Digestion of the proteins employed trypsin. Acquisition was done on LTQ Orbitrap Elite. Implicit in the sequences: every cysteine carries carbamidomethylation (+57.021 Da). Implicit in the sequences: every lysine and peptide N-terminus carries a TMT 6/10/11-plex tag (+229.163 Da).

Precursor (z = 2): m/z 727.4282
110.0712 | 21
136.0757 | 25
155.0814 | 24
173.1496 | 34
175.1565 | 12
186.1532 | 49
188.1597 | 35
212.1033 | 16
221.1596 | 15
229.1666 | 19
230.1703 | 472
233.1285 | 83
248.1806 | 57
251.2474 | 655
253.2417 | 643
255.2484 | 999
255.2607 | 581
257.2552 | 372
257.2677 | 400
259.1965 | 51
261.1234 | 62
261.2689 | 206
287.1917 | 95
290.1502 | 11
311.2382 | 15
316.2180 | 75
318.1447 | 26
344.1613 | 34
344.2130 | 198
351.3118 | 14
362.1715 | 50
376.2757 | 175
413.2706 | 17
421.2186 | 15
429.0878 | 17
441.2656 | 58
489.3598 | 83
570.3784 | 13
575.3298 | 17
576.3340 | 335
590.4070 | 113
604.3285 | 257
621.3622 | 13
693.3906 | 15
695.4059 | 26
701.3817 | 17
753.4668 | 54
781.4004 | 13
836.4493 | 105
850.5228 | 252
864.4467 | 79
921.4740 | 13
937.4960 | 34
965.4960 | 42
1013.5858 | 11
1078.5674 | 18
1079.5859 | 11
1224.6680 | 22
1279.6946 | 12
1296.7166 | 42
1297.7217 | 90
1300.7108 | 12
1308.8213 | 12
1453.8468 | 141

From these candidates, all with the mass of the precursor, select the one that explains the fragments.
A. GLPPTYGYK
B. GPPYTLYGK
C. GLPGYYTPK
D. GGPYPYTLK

GGPYPYTLK (D). Count of matched b and y ions: 3 for A, 3 for B, 3 for C and 14 for D.

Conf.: almost certain, 99%
Assignments:
230.17 intact tag
576.33 a4
604.33 b4
850.52 y5
344.21 b2
376.28 y1
1453.85 prec
590.41 y3
836.45 a6
287.19 b1
489.36 y2
864.45 b6
316.22 a2
441.27 b3
753.47 y4
259.20 a1
362.17 internal-PYT
965.50 b7
344.16 internal-PYT-H2O
937.50 a7
318.14 internal-GPY
136.08 imm(Y)
1078.57 b8
701.38 b5
413.27 a3
575.33 y8-H2O++
1013.59 y6